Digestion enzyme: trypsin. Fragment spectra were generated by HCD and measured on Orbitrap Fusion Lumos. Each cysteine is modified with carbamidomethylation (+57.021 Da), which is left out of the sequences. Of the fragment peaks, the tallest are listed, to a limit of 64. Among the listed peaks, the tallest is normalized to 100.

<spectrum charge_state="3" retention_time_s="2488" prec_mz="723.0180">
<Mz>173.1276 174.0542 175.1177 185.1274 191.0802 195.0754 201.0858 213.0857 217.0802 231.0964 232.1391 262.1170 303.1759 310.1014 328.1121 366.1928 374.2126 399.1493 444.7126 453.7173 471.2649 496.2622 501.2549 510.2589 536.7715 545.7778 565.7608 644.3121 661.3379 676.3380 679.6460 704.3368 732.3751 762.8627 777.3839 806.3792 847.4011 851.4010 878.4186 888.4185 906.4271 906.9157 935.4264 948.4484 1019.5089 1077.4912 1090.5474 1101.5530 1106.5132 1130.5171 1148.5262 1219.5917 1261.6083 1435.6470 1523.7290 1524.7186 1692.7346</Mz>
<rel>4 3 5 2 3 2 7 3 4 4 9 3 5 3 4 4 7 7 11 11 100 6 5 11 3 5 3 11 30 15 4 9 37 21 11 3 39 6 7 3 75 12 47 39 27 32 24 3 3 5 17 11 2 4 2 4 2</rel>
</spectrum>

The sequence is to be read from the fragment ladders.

The precursor has m/z 723.0180 and charge 3+, which gives a neutral mass of 2166.032 Da.

y series, read from the C-terminus, starting from water plus a proton (19.018):
y1 175.1177: +156.0999 = R
y2 232.1391: +57.0214 = G
y3 303.1759: +71.0368 = A
y4 374.2126: +71.0367 = A
y5 471.2649: +97.0523 = P
y6 661.3379: +190.0730 = W(+3.99)
y7 732.3751: +71.0372 = A
y8 847.4011: +115.0260 = D
y9 948.4484: +101.0473 = T
y10 1077.4912: +129.0428 = E
y11 1148.5262: +71.0350 = A
y12 1261.6083: +113.0821 = L/I
From: last y ion; to: whole peptide (MH+); difference: 905.43 = an unread stretch

b ions: N-terminus first, starting mass one proton (1.007):
b? 676.3380: +675.3307 = an unread stretch
b? 777.3839: +101.0459 = T
b? 906.4271: +129.0432 = E
b? 1019.5089: +113.0818 = L/I
b? 1090.5474: +71.0385 = A
b? 1219.5917: +129.0443 = E

Sequence with mass gaps: <675.3307>TELAETDAW[+3.9949]PAAGR. Each L may be isoleucine.

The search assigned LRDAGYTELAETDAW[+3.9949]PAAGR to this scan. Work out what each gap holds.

675.3307: LRDAGY, 675.334 by calculation
Total: 2166.034 Da calculated, 2166.032 Da from the precursor.

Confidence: 90%
What each peak is: 175.1177 [y1], 185.1274 [LA internal], 201.0858 [AE internal], 213.0857 [TE-H2O internal], 217.0802 [TD internal], 231.0964 [TE internal], 232.1391 [y2], 262.1170 [AW[+3.9949] internal], 303.1759 [y3], 374.2126 [y4], 444.7126 [b8-H2O++], 453.7173 [b8++], 471.2649 [y5], 501.2549 [b9-H2O++], 510.2589 [b9++], 536.7715 [b10-H2O++], 545.7778 [b10++], 565.7608 [y11-H2O++], 644.3121 [y6-NH3], 661.3379 [y6], 676.3380 [b6], 732.3751 [y7], 777.3839 [b7], 847.4011 [y8], 888.4185 [b8-H2O], 906.4271 [b8], 948.4484 [y9], 1019.5089 [b9], 1077.4912 [y10], 1090.5474 [b10], 1130.5171 [y11-H2O], 1148.5262 [y11], 1219.5917 [b11], 1261.6083 [y12]